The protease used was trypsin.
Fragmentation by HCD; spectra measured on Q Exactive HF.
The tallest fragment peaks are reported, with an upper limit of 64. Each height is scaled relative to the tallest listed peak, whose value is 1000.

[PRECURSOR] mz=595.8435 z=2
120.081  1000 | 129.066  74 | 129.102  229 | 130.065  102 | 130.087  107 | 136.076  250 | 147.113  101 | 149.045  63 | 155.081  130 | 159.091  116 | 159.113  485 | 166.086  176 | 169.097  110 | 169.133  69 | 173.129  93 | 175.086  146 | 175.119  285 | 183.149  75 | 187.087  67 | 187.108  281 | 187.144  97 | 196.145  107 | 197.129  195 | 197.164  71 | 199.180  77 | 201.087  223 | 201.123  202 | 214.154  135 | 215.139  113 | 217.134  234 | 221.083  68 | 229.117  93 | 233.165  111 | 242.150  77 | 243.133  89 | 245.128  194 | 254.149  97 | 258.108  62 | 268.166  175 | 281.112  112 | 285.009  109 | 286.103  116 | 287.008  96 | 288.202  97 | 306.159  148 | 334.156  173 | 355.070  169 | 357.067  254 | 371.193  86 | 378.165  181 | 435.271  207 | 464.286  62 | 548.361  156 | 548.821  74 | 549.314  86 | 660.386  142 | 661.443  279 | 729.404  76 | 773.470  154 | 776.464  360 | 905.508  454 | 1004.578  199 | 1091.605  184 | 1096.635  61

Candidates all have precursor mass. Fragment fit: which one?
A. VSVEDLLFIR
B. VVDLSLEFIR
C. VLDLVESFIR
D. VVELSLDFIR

A fits best. Matches among the b and y ions: 10 for A, 4 for B, 4 for C and 4 for D.

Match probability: 99%
Identified fragments:
- 175.119: y1
- 288.202: y2
- 435.271: y3
- 548.361: y4
- 661.443: y5
- 776.464: y6
- 905.508: y7
- 1004.578: y8
- 1091.605: y9
- 187.108: b2
- 169.097: b2-18
- 268.166: b3-18
- 159.113: a2
- 201.123: int(VE-28)
- 229.117: int(VE)
- 120.081: immonium F